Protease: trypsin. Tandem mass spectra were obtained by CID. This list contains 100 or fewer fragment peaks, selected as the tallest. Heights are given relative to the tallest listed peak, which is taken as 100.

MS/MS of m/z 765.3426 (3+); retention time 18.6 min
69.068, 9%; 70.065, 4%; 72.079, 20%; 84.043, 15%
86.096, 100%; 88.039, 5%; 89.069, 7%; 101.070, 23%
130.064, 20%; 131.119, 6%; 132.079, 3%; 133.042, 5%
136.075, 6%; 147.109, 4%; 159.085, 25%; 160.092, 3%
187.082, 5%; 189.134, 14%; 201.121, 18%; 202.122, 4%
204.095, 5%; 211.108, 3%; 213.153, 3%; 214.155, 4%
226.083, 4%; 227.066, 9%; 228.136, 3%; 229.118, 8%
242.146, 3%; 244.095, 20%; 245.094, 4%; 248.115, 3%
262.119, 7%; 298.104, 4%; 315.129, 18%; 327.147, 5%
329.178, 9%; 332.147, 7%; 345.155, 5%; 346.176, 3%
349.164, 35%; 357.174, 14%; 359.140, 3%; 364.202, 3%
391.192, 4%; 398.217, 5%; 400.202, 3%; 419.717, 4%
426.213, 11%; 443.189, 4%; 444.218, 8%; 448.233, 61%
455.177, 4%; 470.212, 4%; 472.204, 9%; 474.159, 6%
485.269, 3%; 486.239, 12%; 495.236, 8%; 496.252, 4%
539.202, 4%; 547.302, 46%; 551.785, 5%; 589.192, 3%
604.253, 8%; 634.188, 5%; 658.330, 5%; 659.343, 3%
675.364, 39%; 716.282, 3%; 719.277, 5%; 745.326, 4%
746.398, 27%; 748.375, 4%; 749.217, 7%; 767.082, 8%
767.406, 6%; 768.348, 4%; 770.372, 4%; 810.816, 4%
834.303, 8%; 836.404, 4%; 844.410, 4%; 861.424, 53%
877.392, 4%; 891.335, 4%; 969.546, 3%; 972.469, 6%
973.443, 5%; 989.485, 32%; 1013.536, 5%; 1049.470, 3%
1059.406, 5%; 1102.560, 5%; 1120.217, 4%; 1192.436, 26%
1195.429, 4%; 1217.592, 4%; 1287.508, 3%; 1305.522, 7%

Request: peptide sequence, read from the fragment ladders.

The precursor's neutral mass is 2293.006 Da, given m/z 765.3426 and charge 3+.

Here is the y series, read from the C-terminus and starting from water plus a proton (19.018):
y(n) 189.134: +170.116 = possibly A + V, or G + L/I (order not shown)
y(n) 349.164: +160.030 = C(+57.02)
y(n) 448.233: +99.069 = V
y(n) 547.302: +99.069 = V
y(n) 675.364: +128.062 = Q
y(n) 746.398: +71.034 = A
y(n) 861.424: +115.026 = D
y(n) 989.485: +128.061 = Q
y(n) 1102.560: +113.075 = L/I
y(n) 1217.592: +115.032 = D
Gap between the last y ion and the whole peptide (MH+): 1076.42 = residues left unassigned

b series, N-terminal residue first, counted from a proton (1.007):
b(n) 345.155: +344.148 = residues left unassigned
b(n) 444.218: +99.063 = V
b(n) 604.253: +160.035 = C(+57.02)
b(n) 719.277: +115.024 = D
b(n) 834.303: +115.026 = D
b(n) 891.335: +57.032 = G
b(n) 1192.436: +301.101 = possibly D + W (order not shown)
b(n) 1305.522: +113.086 = L/I

Between the cleavages of b 891.335 and y 1217.592, by the precursor mass: 186.09 = W

These steps get as far as [344.148]VC(+57.02)DDGWDLQDAQVVC(+57.02)[170.116], leaving the gaps open. L stands for leucine or isoleucine, which have the same mass.

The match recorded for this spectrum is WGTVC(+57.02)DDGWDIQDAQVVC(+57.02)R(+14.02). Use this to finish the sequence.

The gap of 344.148 is WGT, calculated 344.148.
The gap of 170.116 is R(+14.02), calculated 170.117.
Whole peptide: calculated 2292.989 Da, measured 2293.006.

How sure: high, 90%
Fragment matches:
72.079,Imm-V
84.043,Imm-Q-NH3
86.096,Imm-L/I
88.039,Imm-D
101.070,Imm-Q
133.042,Imm-C(cam)
189.134,y1
228.136,internal QV
229.118,internal DI
315.129,internal QDA
327.147,b3-H2O
345.155,b3
349.164,y2
357.174,internal DIQ
426.213,b4-H2O
443.189,internal QDAQ
444.218,b4
448.233,y3
472.204,internal DIQD
474.159,internal DDGW
486.239,y8-H2O^2
495.236,y8^2
547.302,y4
551.785,y9^2
604.253,b5
658.330,y5-NH3
675.364,y5
719.277,b6
746.398,y6
834.303,b7
844.410,y7-NH3
861.424,y7
891.335,b8
972.469,y8-NH3
989.485,y8
1059.406,b9-H2O
1102.560,y9
1192.436,b10
1217.592,y10
1287.508,b11-H2O
1305.522,b11